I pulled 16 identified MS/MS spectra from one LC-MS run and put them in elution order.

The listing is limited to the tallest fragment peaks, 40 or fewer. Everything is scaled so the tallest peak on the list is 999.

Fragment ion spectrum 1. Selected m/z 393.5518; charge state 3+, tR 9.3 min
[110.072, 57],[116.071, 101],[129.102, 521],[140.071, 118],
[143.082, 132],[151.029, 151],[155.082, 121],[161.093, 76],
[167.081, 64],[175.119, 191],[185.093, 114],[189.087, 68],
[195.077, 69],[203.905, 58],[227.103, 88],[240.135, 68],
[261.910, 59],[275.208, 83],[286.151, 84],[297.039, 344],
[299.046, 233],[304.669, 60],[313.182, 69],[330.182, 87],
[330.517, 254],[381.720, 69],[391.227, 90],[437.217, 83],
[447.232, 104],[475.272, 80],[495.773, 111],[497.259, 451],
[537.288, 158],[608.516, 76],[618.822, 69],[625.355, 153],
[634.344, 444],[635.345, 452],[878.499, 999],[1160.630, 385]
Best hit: QTAPGVKGHQR, probability 99%
Modifications: none | Monoisotopic mass: 1177.6316 Da | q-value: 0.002 | Order not fixed by the main ion series: Q1-T2, G5-V6, G8-Q10
Fragment matches:
m/z 110.072: imm H
m/z 175.119: y1
m/z 286.151: y2-NH3
m/z 304.669: y5-NH3^2
m/z 313.182: y5^2
m/z 391.227: y7^2
m/z 437.217: b5-H2O
m/z 475.272: y9^2
m/z 497.259: y4
m/z 625.355: y5
m/z 878.499: y8

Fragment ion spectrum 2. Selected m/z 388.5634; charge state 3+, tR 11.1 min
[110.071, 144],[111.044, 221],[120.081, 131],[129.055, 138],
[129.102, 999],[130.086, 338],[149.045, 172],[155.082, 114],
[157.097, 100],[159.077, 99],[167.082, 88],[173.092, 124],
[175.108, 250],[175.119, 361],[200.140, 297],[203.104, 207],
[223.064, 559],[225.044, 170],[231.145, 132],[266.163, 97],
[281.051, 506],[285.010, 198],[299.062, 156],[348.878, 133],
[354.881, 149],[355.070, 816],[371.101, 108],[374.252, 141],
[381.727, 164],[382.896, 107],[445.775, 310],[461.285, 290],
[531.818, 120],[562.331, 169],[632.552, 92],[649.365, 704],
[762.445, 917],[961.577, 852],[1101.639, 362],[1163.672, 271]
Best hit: TTAKLSTSAKR, probability 99%
Modifications: none | Monoisotopic mass: 1162.6670 Da | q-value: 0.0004 | Order not fixed by the main ion series: A9-K10
Fragment matches:
m/z 155.082: int(TA-H2O)
m/z 159.077: int(SA)
m/z 173.092: int(TA)
m/z 175.108: a2
m/z 175.119: y1
m/z 200.140: int(AK)
m/z 203.104: b2
m/z 231.145: y4^2
m/z 354.881: y10^3
m/z 374.252: y3
m/z 381.727: y7^2
m/z 445.775: y8^2
m/z 461.285: y4
m/z 531.818: y10^2
m/z 562.331: y5
m/z 649.365: y6
m/z 762.445: y7
m/z 961.577: y9
m/z 1163.672: p

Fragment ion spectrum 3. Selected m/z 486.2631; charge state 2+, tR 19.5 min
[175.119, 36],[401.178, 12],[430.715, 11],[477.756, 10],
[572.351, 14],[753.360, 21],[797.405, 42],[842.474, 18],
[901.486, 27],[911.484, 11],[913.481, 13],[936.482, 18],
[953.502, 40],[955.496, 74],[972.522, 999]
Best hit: EAFRGVHR, probability 90%
Modifications: none | Monoisotopic mass: 970.5097 Da | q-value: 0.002 | Order not fixed by the main ion series: A2-H7
Fragment matches:
m/z 175.119: y1
m/z 477.756: p-NH3^2
m/z 797.405: b7
m/z 842.474: y7

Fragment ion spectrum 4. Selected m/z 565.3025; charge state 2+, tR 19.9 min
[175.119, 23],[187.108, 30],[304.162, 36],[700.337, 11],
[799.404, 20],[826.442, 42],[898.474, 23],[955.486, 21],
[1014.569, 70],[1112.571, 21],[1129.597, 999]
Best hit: DVVVRQEER, probability 90%
Modifications: none | Monoisotopic mass: 1128.5887 Da | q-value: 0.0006 | Order not fixed by the main ion series: V2-E7
Fragment matches:
m/z 175.119: y1
m/z 187.108: a2
m/z 304.162: y2
m/z 700.337: y5-NH3
m/z 799.404: y6-NH3
m/z 826.442: b7
m/z 898.474: y7-NH3
m/z 955.486: b8
m/z 1014.569: y8
m/z 1129.597: p

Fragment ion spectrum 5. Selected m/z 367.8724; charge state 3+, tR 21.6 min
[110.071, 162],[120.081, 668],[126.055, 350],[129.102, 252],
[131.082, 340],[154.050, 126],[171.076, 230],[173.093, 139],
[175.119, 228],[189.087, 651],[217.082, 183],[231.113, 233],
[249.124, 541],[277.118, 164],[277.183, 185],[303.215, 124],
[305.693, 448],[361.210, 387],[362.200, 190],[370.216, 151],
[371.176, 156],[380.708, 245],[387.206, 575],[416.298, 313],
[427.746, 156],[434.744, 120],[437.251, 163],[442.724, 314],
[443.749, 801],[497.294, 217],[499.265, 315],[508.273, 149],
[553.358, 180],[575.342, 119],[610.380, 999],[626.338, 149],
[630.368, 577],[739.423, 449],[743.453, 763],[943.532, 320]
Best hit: SAAELGGKVNR, probability 90%
Modifications: none | Monoisotopic mass: 1100.5938 Da | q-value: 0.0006 | Order not fixed by the main ion series: S1-A2, A3-E4, G6-N10
Fragment matches:
m/z 131.082: a2
m/z 175.119: y1
m/z 362.200: p-NH3^3
m/z 427.746: y8-H2O^2
m/z 630.368: y6
m/z 743.453: y7
m/z 943.532: y9

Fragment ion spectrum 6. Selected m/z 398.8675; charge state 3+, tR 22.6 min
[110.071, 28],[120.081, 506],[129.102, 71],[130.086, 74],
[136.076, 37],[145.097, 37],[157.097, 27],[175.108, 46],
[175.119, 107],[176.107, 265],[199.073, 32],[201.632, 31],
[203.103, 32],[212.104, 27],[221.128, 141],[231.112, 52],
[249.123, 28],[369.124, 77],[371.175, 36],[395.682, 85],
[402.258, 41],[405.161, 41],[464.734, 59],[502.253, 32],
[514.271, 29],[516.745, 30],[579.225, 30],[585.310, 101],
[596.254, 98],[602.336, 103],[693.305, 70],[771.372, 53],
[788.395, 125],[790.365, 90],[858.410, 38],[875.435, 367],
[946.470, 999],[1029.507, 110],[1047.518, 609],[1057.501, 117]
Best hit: FTASGEAEARR, probability 99%
Modifications: none | Monoisotopic mass: 1193.5789 Da | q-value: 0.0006 | Order not fixed by the main ion series: G5-E6, A7-E8, A9-R10
Fragment matches:
m/z 120.081: imm F
m/z 175.119: y1
m/z 201.632: y3^2
m/z 221.128: a2
m/z 231.112: b2-H2O
m/z 249.123: b2
m/z 402.258: y3
m/z 464.734: y9-H2O^2
m/z 514.271: y4-NH3
m/z 585.310: y5-NH3
m/z 602.336: y5
m/z 771.372: y7-NH3
m/z 788.395: y7
m/z 858.410: y8-NH3
m/z 875.435: y8
m/z 946.470: y9
m/z 1029.507: y10-H2O
m/z 1047.518: y10

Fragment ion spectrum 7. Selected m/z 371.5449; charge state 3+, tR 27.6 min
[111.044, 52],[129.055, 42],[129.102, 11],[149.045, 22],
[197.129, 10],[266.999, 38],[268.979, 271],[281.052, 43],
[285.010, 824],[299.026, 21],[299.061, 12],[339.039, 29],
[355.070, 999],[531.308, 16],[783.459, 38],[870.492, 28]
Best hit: ELSPQRNLR, probability 90%
Modifications: none | Monoisotopic mass: 1111.6098 Da | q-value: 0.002 | Order not fixed by the main ion series: E1-L2, P4-R9
Fragment matches:
m/z 783.459: y6
m/z 870.492: y7

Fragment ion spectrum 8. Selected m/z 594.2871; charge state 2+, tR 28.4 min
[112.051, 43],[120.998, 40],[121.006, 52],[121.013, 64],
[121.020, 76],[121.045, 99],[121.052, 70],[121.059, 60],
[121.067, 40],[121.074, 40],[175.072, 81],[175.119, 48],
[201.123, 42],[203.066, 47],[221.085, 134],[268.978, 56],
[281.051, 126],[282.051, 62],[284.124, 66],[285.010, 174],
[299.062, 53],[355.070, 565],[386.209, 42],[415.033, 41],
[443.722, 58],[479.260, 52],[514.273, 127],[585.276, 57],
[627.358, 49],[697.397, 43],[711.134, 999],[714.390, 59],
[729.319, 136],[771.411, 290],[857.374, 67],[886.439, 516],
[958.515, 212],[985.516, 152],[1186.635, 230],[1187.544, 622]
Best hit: DSVDGSLTHTR, probability 99%
Modifications: none | Monoisotopic mass: 1186.5578 Da | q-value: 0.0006 | Order not fixed by the main ion series: D1-S2, T8-T10
Fragment matches:
m/z 175.072: a2
m/z 175.119: y1
m/z 203.066: b2
m/z 284.124: b3-H2O
m/z 386.209: y7^2
m/z 443.722: y8^2
m/z 514.273: y4
m/z 585.276: p-H2O^2
m/z 627.358: y5
m/z 714.390: y6
m/z 771.411: y7
m/z 886.439: y8

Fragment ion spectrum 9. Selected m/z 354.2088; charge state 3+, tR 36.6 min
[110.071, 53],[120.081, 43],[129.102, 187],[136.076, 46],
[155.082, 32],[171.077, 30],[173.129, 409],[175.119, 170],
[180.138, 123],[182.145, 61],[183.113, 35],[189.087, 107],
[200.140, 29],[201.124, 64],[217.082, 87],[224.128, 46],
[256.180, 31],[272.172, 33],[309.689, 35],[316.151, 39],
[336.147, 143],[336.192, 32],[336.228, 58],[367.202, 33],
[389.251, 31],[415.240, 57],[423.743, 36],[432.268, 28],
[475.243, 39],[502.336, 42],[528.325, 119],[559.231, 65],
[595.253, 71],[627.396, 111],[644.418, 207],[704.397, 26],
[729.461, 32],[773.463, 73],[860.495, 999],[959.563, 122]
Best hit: TVSEVLTRR, probability 99%
Modifications: none | Monoisotopic mass: 1059.6037 Da | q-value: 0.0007 | Order not fixed by the main ion series: V5-L6, T7-R8
Fragment matches:
m/z 173.129: a2
m/z 175.119: y1
m/z 183.113: b2-H2O
m/z 189.087: int(SE-CO)
m/z 201.124: b2
m/z 217.082: int(SE)
m/z 316.151: int(VSE)
m/z 415.240: y3-NH3
m/z 432.268: y3
m/z 528.325: y4-NH3
m/z 627.396: y5-NH3
m/z 644.418: y5
m/z 773.463: y6
m/z 860.495: y7
m/z 959.563: y8

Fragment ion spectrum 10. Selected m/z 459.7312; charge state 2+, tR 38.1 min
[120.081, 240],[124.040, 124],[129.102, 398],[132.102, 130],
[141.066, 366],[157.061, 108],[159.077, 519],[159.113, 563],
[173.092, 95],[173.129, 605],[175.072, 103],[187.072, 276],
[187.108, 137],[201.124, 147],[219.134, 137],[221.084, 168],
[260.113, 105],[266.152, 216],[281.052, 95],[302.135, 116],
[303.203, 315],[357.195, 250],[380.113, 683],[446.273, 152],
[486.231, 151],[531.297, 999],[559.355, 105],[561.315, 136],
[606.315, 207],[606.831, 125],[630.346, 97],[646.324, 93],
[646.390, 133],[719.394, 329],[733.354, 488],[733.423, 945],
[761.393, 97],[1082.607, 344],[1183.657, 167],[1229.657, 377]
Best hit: SDVAAQQSL, probability 90%
Modifications: none | Monoisotopic mass: 917.4454 Da | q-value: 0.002 | Order not fixed by the main ion series: S1-V3, A4-Q7
Fragment matches:
m/z 132.102: y1
m/z 175.072: a2
m/z 201.124: y2-H2O
m/z 219.134: y2
m/z 302.135: b3
Probably mixed in: GESDPMKGV (2+, m/z 460.21): b2 187.072, y3 303.203, y5 531.297, y6 646.324, y7 733.354

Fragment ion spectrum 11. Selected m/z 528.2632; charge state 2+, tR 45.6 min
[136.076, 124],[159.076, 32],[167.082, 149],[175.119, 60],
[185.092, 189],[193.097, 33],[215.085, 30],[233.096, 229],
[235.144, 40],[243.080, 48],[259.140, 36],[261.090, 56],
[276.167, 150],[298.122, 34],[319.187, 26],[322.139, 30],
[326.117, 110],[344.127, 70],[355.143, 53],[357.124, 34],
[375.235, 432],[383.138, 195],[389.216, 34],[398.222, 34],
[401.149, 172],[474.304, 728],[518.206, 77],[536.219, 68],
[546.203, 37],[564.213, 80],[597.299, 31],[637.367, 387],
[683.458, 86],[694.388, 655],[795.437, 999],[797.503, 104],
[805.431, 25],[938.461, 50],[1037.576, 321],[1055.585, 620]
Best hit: EMTGYVVTR, probability 99%
Modifications: none | Monoisotopic mass: 1054.5117 Da | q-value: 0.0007 | Order not fixed by the main ion series: E1-M2
Fragment matches:
m/z 136.076: imm Y
m/z 159.076: int(TG)
m/z 175.119: y1
m/z 233.096: a2
m/z 243.080: b2-H2O
m/z 259.140: y2-NH3
m/z 261.090: b2
m/z 276.167: y2
m/z 319.187: y5^2
m/z 322.139: int(TGY)
m/z 344.127: b3-H2O
m/z 375.235: y3
m/z 389.216: y7-H2O^2
m/z 398.222: y7^2
m/z 401.149: b4-H2O
m/z 474.304: y4
m/z 564.213: b5-H2O
m/z 637.367: y5
m/z 694.388: y6
m/z 795.437: y7

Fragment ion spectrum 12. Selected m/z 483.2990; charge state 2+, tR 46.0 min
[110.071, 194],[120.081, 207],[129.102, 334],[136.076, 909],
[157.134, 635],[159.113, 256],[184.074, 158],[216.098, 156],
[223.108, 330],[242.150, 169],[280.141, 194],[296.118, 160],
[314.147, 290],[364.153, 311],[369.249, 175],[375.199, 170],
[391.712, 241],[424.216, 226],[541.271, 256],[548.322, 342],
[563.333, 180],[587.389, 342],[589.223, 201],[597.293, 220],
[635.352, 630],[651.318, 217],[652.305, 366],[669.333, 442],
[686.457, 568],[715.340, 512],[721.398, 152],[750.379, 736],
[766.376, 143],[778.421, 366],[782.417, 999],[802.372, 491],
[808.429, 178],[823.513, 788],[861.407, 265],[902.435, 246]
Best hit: AAHVSRVIL, probability 99%
Modifications: none | Monoisotopic mass: 964.5818 Da | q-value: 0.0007 | Order not fixed by the main ion series: S5-L9
Fragment matches:
m/z 110.071: imm H
m/z 280.141: b3
m/z 587.389: y5
m/z 686.457: y6
m/z 823.513: y7

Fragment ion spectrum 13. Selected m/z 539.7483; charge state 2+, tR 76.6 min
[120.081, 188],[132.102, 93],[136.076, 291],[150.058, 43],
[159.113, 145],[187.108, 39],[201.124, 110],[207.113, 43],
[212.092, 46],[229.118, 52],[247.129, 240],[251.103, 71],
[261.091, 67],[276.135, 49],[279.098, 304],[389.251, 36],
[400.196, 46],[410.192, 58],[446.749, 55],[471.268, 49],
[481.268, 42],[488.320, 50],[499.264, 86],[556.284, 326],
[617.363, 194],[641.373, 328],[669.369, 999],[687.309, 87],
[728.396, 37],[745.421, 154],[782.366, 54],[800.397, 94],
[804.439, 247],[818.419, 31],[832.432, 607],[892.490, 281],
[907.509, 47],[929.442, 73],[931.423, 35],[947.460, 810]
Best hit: FSSDHLIEM, probability 90%
Modifications: none | Monoisotopic mass: 1077.4801 Da | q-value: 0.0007 | Order not fixed by the main ion series: S2-L6
Fragment matches:
m/z 120.081: imm F
m/z 150.058: y1
m/z 207.113: a2
m/z 261.091: y2-H2O
m/z 279.098: y2
m/z 687.309: b6
m/z 800.397: b7
m/z 929.442: b8
m/z 931.423: y8

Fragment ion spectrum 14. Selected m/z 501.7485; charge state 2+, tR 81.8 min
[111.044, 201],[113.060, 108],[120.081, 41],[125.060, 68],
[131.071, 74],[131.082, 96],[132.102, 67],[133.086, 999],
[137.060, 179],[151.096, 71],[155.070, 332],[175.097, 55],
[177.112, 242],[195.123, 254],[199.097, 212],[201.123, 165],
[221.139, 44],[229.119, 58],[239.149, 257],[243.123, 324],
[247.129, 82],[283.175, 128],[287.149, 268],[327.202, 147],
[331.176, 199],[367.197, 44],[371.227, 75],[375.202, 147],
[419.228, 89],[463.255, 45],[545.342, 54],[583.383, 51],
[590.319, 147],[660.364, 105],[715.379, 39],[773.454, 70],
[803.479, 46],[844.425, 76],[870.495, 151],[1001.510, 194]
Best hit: SAEEFGHLL, probability 90%
Modifications: none | Monoisotopic mass: 1001.4818 Da | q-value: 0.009 | Order not fixed by the main ion series: S1-A2, E4-L8
Fragment matches:
m/z 120.081: imm F
m/z 131.082: a2
m/z 132.102: y1
m/z 715.379: y6
m/z 844.425: y7

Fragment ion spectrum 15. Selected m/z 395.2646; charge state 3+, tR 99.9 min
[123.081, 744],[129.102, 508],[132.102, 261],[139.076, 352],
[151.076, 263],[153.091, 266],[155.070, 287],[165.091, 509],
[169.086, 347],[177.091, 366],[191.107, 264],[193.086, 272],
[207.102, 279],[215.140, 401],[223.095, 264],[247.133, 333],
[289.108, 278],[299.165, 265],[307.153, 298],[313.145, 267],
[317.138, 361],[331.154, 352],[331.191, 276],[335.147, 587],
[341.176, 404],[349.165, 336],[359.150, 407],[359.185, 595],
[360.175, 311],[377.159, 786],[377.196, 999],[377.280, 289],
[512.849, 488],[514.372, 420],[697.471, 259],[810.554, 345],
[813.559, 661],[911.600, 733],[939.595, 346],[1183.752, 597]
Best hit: LEKSLVRLLL, probability 90%
Modifications: none | Monoisotopic mass: 1182.7700 Da | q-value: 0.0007 | Order not fixed by the main ion series: L1-K3, S4-V6, R7-L8
Fragment matches:
m/z 132.102: y1
m/z 215.140: a2
m/z 514.372: y4
m/z 813.559: y7
m/z 911.600: a8
m/z 939.595: b8

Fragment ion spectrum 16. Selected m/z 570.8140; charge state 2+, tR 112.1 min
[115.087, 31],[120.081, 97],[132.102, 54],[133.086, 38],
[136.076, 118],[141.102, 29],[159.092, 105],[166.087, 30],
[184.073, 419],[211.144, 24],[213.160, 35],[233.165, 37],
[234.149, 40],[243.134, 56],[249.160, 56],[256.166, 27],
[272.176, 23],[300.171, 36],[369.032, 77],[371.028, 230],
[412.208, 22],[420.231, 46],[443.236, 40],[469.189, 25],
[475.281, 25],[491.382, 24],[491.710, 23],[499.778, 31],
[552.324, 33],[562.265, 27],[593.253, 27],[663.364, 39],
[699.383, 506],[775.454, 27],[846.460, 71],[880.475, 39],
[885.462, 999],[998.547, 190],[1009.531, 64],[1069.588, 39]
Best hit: AAIWFRTYL, probability 99%
Modifications: none | Monoisotopic mass: 1139.6128 Da | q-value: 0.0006 | Order not fixed by the main ion series: F5-T7
Fragment matches:
m/z 115.087: a2
m/z 120.081: imm F
m/z 132.102: y1
m/z 136.076: imm Y
m/z 159.092: imm W
m/z 256.166: b3
m/z 272.176: int(IW-CO)
m/z 300.171: int(IW)
m/z 443.236: y6^2
m/z 499.778: y7^2
m/z 699.383: y5
m/z 846.460: b7
m/z 885.462: y6
m/z 998.547: y7
m/z 1009.531: b8
m/z 1069.588: y8

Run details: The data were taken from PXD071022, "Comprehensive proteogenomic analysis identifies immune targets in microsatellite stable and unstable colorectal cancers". The material is from Homo sapiens. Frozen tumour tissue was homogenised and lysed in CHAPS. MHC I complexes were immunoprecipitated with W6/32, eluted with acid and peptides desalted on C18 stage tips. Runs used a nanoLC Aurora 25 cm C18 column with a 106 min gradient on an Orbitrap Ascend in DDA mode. Experimental condition: material: primary tumor tissue (colon); clinical group: colorectal adenocarcinoma; extract: HLA class I peptides (W6/32 immunoprecipitation). Digestion protocol: none (no protease). Instrument: Orbitrap Ascend.